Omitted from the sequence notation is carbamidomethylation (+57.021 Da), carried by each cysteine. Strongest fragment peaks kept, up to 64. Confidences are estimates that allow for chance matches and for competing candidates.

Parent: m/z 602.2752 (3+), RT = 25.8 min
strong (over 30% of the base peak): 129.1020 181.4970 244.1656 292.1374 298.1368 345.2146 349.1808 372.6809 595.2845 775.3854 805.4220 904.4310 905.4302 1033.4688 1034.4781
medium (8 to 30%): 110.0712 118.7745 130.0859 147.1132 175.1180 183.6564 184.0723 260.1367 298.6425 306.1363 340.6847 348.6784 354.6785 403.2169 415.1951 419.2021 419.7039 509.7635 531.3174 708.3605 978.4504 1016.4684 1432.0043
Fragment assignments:
110.0712	immonium H
129.1020	y1-H2O
130.0859	y1-NH3
147.1132	y1
244.1656	y2
345.2146	y3
531.3174	y5
775.3854	y7
904.4310	y8
905.4302	y8 isotope
1033.4688	y9
1034.4781	y9 isotope
Rank 1: HKDMM(ox)LEEDESVTPK
Reliability: low
Not ruled out: HKDM(ox)MLEEDESVTPK, low
The doubt is over which residue is modified.
Taxon: Toxoplasma gondii
Neutral mass: 1803.804 Da

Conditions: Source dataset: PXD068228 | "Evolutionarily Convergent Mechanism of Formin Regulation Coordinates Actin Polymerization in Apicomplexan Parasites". Derived from Toxoplasma gondii ME49. Experimental condition: strain: ME49; extract: in-gel tryptic digest. Proteins were proteolysed with trypsin. These spectra were measured on Orbitrap Eclipse.